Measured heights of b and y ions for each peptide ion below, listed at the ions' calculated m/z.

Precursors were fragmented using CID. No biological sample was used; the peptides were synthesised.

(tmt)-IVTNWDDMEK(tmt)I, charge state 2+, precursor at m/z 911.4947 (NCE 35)
* 343.254 -> 0.320 <b1>
* 442.323 -> 0.350 <b2>
* 489.360 -> 0.380 <y2>
* 490.252 -> 0.060 <y6 2+>
* 543.370 -> 0.180 <b3>
* 618.402 -> 0.170 <y3>
* 640.313 -> 0.030 <y8 2+>
* 657.413 -> 0.260 <b4>
* 740.371 -> 0.010 <y10 2+>
* 749.443 -> 1.000 <y4>
* 843.493 -> 0.170 <b5>
* 845.947 -> 0.920 <b10 2+>
* 864.470 -> 0.740 <y5>
* 958.520 -> 0.700 <b6>
* 979.497 -> 0.300 <y6>
* 1073.547 -> 0.880 <b7>
* 1165.576 -> 0.310 <y7>
* 1204.587 -> 0.110 <b8>
* 1279.619 -> 0.280 <y8>
* 1333.630 -> 0.290 <b9>
* 1380.667 -> 0.520 <y9>
* 1479.735 -> 0.480 <y10>

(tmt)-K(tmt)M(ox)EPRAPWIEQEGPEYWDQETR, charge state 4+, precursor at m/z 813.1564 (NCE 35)
* 276.167 -> 0.040 <y2>
* 294.218 -> 0.010 <b1 2+>
* 405.209 -> 0.040 <y3>
* 417.691 -> 0.030 <y6 2+>
* 432.257 -> 0.060 <b3 2+>
* 490.948 -> 0.020 <b8 3+>
* 499.222 -> 0.020 <y7 2+>
* 528.643 -> 0.040 <b9 3+>
* 533.268 -> 0.220 <y4>
* 558.834 -> 0.020 <b5 2+>
* 571.657 -> 0.280 <b10 3+>
* 594.352 -> 0.030 <b6 2+>
* 612.270 -> 0.440 <y9 2+>
* 614.343 -> 0.440 <b11 3+>
* 640.781 -> 0.200 <y10 2+>
* 642.879 -> 0.010 <b7 2+>
* 648.295 -> 0.400 <y5>
* 657.357 -> 1.000 <b12 3+>
* 676.364 -> 0.940 <b13 3+>
* 705.302 -> 0.040 <y11 2+>
* 708.715 -> 0.050 <b14 3+>
* 734.464 -> 0.010 <b2>
* 735.918 -> 0.130 <b8 2+>
* 751.729 -> 0.670 <b15 3+>
* 764.022 -> 0.020 <y18 3+>
* 769.331 -> 0.070 <y12 2+>
* 792.460 -> 0.550 <b9 2+>
* 796.373 -> 0.080 <y19 3+>
* 833.853 -> 0.030 <y13 2+>
* 834.374 -> 0.490 <y6>
* 856.982 -> 0.420 <b10 2+>
* 863.506 -> 0.050 <b3>
* 868.110 -> 0.120 <b17 3+>
* 888.399 -> 0.060 <y21 3+>
* 890.395 -> 0.020 <y14 2+>
* 906.453 -> 0.290 <b18 3+>
* 921.011 -> 0.320 <b11 2+>
* 949.139 -> 0.120 <b19 3+>
* 960.559 -> 0.030 <b4>
* 983.434 -> 0.050 <y15 2+>
* 985.532 -> 0.820 <b12 2+>
* 992.153 -> 0.180 <b20 3+>
* 997.437 -> 0.370 <y7>
* 1014.043 -> 0.780 <b13 2+>
* 1025.836 -> 0.050 <b21 3+>
* 1031.961 -> 0.060 <y16 2+>
* 1067.479 -> 0.010 <y17 2+>
* 1126.480 -> 0.220 <y8>
* 1187.697 -> 0.010 <b6>
* 1194.056 -> 0.060 <y19 2+>
* 1208.622 -> 0.120 <b16 2+>
* 1223.533 -> 0.290 <y9>
* 1280.554 -> 0.270 <y10>
* 1409.597 -> 0.050 <y11>
* 1537.655 -> 0.020 <y12>
* 1538.250 -> 0.010 <b21 2+>

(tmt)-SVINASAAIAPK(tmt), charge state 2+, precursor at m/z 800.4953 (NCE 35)
* 317.202 -> 0.070 <b1>
* 376.276 -> 0.180 <y1>
* 416.271 -> 0.130 <b2>
* 473.328 -> 1.000 <y2>
* 529.355 -> 0.160 <b3>
* 544.366 -> 0.400 <y3>
* 642.398 -> 0.020 <y11 2+>
* 643.398 -> 0.150 <b4>
* 657.450 -> 0.120 <y4>
* 714.435 -> 0.230 <b5>
* 728.487 -> 0.150 <y5>
* 872.504 -> 0.200 <b7>
* 886.556 -> 0.140 <y7>
* 943.541 -> 0.340 <b8>
* 957.593 -> 0.070 <y8>
* 1056.625 -> 0.480 <b9>
* 1071.636 -> 0.170 <y9>
* 1127.662 -> 0.650 <b10>
* 1184.720 -> 0.100 <y10>
* 1283.788 -> 0.020 <y11>

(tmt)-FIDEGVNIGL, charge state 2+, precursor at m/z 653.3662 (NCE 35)
* 302.207 -> 0.100 <y3>
* 416.250 -> 0.200 <y4>
* 490.323 -> 0.050 <b2>
* 605.350 -> 0.050 <b3>
* 734.392 -> 0.050 <b4>
* 791.414 -> 0.100 <b5>
* 890.482 -> 0.600 <b6>
* 1004.525 -> 1.000 <b7>
* 1117.609 -> 0.100 <b8>
* 1174.631 -> 0.050 <b9>